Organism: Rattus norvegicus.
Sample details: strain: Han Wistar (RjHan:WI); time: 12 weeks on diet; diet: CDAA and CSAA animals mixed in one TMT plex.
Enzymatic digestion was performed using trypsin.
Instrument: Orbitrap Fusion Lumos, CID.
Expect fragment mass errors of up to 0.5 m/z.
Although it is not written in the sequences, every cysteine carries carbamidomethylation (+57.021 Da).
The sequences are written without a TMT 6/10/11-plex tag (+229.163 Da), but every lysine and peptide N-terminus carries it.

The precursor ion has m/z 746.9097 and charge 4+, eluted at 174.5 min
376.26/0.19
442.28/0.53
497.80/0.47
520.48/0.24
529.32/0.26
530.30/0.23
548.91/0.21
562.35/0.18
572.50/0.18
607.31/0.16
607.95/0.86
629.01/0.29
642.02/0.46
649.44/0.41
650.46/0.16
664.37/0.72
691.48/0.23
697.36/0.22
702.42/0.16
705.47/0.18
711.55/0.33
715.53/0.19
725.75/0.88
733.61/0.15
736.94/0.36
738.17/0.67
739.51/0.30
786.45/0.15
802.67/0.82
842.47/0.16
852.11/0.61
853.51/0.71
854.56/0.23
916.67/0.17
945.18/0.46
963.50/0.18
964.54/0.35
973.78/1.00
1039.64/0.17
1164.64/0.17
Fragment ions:
376.26	y1
562.35	y2
649.44	y3
786.45	y4
629.01	y9 2+
697.36	y10 2+
497.80	y11 3+
802.67	y12 2+
852.11	y13 2+
916.67	y14 2+
945.18	y15 2+
973.78	y16 2+
711.55	y17 3+
442.28	b2
739.51	b5
853.51	b6
1039.64	b7
520.48	b7 2+
691.48	b11 2+
548.91	b8 2+ or y7-H2O 2+
650.46	y3 iso1
854.56	b6 iso1
Top hit: VIPSINWGGEVIPHAAAQEHSWK (0.99)
PTMs: only the fixed ones; Elemental formula: C132[13C]8H212N34[15N]2O36; Monoisotopic mass: 2983.6074 Da; Mass error: +0.8 ppm; Protein: Bile acid-CoA:amino acid N-acyltransferase (Baat, Q63276); Residues: 380-402; Specificity: one end was not made by the enzyme; Residues the ladder does not order: V1-I2, P3-I5, A15-E19